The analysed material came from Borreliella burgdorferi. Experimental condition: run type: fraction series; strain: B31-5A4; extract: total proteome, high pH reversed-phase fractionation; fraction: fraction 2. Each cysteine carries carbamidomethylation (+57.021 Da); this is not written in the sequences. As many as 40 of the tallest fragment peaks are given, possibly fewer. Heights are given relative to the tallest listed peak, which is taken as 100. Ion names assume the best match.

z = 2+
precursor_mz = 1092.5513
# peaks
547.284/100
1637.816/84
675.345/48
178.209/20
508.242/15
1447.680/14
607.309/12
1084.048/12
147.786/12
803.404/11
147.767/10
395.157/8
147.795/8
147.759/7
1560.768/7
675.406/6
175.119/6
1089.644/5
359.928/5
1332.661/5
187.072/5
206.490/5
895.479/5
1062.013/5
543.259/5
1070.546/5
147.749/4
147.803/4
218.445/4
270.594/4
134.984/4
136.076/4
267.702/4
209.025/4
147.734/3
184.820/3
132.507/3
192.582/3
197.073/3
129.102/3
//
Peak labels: nothing assigned
Candidates, best first: unidentified